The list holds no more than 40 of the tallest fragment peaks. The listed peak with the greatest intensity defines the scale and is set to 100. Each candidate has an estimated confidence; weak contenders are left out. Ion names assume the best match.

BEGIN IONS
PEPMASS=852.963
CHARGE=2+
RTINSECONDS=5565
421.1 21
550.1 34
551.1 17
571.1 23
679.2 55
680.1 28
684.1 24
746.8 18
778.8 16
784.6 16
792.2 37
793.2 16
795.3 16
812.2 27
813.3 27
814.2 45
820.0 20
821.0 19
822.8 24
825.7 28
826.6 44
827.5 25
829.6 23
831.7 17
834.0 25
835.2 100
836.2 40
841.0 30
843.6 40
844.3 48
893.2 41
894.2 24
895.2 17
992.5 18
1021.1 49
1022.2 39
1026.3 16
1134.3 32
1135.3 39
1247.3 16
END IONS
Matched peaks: 421.1 is y3 +FVR | 550.1 is y4 +E | 679.2 is y5 +E | 792.2 is y6 +L | 893.2 is y7 +T | 1021.1 is y8 +Q | 1134.3 is y9 +L | 1247.3 is y10 +L | 571.1 is b5 | 684.1 is b6 +L | 812.2 is b7 +Q | 1026.3 is b9 +TL | 844.3 is parent-H2O++ | 680.1 is y5 M+1 | 793.2 is y6 M+1 | 894.2 is y7 M+1 | 1022.2 is y8 M+1
Suggested sequence: ITDQLLQTLEEFVR
Estimated confidence: 99%
Modifications: none
Elemental formula: C76H125N19O25
Monoisotopic mass: 1703.9094 Da
Explained intensity: 44%
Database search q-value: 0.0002
Measured neutral mass: 1703.911 Da

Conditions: Peptides were produced with trypsin as the protease. Fragmentation technique: CID. Low-resolution MS/MS; allow 0.5 m/z on fragment masses.